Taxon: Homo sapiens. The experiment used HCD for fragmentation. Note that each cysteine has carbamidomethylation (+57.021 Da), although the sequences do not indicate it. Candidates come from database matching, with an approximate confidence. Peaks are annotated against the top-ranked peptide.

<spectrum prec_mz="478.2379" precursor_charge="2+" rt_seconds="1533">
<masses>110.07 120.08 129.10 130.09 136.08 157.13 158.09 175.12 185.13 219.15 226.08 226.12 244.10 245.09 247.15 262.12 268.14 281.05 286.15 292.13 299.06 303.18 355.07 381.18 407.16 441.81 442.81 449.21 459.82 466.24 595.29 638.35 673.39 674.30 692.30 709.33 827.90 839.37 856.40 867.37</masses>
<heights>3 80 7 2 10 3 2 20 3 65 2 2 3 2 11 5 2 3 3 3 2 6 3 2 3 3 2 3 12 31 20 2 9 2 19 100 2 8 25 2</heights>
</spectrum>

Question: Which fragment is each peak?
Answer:
immonium F	120.08
immonium Y	136.08
y1-NH3	158.09
y1	175.12
a2	219.15
internal NE-H2O	226.08
internal NE	244.10
b2	247.15
internal FN	262.12
y2-NH3	286.15
internal YQ	292.13
y2	303.18
internal NEY	407.16
y3-NH3	449.21
y3	466.24
y4	595.29
y5-NH3	692.30
y5	709.33
y6-NH3	839.37
y6	856.40

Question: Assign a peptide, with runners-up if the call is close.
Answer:
#1 VFNEYQR [99%]

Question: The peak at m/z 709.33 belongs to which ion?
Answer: m/z 709.33 is due to y5, that is, the last 5 residues (NEYQR), charge 1+.

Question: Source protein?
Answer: Annexin A11 (ANXA11, P50995), residues 394 to 400.

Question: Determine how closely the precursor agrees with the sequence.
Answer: The calculated m/z is 478.2352, so the error is +5.6 ppm.

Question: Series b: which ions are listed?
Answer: b2.